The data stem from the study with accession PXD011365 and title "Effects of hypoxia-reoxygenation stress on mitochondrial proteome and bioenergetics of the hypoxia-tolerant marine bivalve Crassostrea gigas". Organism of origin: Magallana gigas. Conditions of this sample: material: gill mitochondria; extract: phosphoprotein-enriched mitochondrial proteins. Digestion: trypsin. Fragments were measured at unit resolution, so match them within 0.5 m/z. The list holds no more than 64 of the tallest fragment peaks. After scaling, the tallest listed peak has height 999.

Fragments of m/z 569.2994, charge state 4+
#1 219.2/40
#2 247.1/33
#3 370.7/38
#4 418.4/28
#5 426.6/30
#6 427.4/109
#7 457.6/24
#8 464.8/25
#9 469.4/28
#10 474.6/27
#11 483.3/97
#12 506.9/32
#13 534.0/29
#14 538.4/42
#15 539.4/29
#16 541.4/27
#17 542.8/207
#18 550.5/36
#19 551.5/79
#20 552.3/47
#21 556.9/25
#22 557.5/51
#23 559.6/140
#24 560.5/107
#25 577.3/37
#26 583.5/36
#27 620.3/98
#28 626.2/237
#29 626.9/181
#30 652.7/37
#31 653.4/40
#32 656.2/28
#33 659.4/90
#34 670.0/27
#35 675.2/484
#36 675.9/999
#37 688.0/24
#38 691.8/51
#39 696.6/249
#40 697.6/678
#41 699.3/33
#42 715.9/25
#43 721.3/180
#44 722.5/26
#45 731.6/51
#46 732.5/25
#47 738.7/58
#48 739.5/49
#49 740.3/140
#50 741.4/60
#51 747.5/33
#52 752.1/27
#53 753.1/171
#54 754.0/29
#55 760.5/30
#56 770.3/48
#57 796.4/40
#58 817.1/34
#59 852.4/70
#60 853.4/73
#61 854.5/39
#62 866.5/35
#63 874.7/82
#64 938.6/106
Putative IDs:
#1 LADVQDQISFINKEEHLFK | 0.99
Modifications: none | Precursor mass error: -0.3 ppm | Bond coverage: 9 of 18 | Residues the ladder does not order: S9-F10, I11-K19
Peaks accounted for:
mz,ion
559.6,b10(2+)
626.2,y15(3+)
659.4,y16(3+)
696.6,y11(2+)
697.6,y17(3+)
721.3,y18(3+)
753.1,y12(2+)
770.3,b7
817.1,y13(2+)
874.7,y14(2+)
938.6,y15(2+)